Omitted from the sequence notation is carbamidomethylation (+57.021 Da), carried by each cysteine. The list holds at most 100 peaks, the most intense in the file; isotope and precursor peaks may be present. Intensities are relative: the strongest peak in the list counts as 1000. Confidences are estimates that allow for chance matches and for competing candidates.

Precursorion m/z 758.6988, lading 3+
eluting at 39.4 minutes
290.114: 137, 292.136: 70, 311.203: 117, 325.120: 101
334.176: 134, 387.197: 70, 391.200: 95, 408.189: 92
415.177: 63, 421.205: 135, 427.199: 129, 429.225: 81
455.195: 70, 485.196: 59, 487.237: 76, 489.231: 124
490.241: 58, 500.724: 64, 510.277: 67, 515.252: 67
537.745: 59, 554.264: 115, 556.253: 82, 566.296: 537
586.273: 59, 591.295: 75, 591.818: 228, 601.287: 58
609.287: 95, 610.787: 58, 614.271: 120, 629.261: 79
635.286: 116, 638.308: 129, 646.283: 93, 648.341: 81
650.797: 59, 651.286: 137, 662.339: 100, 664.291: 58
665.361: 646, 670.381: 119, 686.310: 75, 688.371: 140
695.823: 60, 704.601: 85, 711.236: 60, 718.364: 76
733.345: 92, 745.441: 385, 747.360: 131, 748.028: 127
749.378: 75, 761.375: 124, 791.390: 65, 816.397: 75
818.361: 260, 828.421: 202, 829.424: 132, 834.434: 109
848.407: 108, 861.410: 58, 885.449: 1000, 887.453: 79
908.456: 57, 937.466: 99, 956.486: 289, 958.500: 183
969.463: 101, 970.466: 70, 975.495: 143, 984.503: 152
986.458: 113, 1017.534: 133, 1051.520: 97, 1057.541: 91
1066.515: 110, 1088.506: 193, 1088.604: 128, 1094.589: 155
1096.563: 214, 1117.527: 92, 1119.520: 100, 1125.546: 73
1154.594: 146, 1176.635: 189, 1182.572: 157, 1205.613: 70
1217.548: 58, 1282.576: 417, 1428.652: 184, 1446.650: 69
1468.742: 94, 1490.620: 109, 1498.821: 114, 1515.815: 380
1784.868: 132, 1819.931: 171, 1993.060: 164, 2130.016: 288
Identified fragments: b3-H2O (290.114), int(AGYV) (391.200), a4 (427.199), b4 (455.195), b5 (554.264), y5 (566.296), b11++ (609.287), y6-NH3 (648.341), b12-H2O++ (650.797), b6-H2O (651.286), y6 (665.361), b13-H2O++ (686.310), y7 (828.421), y7 isotope (829.424), y8 (885.449), y9 (956.486), y10 (1057.541), b11 (1217.548), b14-H2O (1428.652), b14 (1446.650), y19 (2130.016)
Matches:
  GSYFVDKGDFTTAGYVGFNTK | 99%
Modifications: none; Bonds covered: 9 of 20; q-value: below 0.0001; Protein's organism: Flavobacterium johnsoniae

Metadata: Derived from Flavobacterium johnsoniae. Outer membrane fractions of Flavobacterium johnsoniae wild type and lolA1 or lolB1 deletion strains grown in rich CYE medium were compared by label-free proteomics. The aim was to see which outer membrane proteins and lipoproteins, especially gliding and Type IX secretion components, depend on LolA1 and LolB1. For digestion, trypsin was used. The instrument was timsTOF Pro.